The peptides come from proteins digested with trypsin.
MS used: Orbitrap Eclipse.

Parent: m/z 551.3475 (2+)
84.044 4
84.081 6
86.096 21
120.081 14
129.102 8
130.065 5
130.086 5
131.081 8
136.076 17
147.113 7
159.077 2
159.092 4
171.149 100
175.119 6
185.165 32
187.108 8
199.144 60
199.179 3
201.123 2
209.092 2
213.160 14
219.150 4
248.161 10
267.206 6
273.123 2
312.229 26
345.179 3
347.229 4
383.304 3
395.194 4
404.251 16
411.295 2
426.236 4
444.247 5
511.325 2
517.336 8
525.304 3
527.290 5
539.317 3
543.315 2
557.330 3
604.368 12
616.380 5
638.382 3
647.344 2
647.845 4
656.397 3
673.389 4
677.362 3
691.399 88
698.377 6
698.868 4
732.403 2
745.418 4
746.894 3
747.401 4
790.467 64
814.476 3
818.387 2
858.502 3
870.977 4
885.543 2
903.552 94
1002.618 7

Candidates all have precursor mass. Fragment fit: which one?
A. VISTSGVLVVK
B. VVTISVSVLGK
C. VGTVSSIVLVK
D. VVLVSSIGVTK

The peptide is VVLVSSIGVTK (D). Number of matched b and y ions: 3 for A, 4 for B, 3 for C and 13 for D.

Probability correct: 99%
Peak labels:
immonium K-NH3	84.08
immonium L/I	86.10
y1-H2O	129.10
y1-NH3	130.09
y1	147.11
a2	171.15
VL-CO internal	185.17
VS internal	187.11
b2	199.14
SI internal	201.12
VL internal	213.16
y2	248.16
b3	312.23
SSIG internal	345.18
y3	347.23
a4	383.30
y4	404.25
b4	411.30
y5	517.34
y6	604.37
y7-H2O	673.39
y7	691.40
y8	790.47
y9-H2O	885.54
y9	903.55
y10	1002.62